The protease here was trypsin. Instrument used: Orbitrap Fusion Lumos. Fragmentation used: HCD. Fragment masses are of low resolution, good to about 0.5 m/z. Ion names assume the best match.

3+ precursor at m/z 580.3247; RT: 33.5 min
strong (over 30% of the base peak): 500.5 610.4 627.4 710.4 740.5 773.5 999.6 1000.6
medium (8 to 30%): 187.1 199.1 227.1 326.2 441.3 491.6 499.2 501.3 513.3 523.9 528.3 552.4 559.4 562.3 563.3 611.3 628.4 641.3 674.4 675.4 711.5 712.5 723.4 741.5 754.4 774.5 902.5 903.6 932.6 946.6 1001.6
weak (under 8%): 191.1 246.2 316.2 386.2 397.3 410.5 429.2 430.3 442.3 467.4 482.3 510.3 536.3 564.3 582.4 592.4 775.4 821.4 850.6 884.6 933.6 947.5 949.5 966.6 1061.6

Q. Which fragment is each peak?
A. 246.2 = y2 +VK | 559.4 = y5 +EAL | 674.4 = y6 +D | 773.5 = y7 +V | 902.5 = y8 +E | 999.6 = y9 +P | 500.5 = y9^2+ | 513.3 = b5 | 627.4 = b6 +N | 740.5 = b7 +L | 966.6 = b9 +PE | 884.6 = y8-18 | 610.4 = b6-17 | 723.4 = b7-17 | 410.5 = b8-18^2+ | 949.5 = b9-17 | 712.5 = a7 | 611.3 = b6-17 13C | 628.4 = b6 13C | 675.4 = y6 13C | 741.5 = b7 13C | 774.5 = y7 13C | 903.6 = y8 13C | 1000.6 = y9 13C

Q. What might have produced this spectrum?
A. KIEAANLPEVDEALVK
Estimated confidence: 99%

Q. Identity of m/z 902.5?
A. The ion y8 gives the peak at m/z 902.5; it corresponds to the last 8 residues (EVDEALVK), charge 1+.

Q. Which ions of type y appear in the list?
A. y2, y5, y6, y7, y8 and y9.

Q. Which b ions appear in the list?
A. b5, b6, b7 and b9.

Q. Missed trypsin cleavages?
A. 1 skipped, after K1.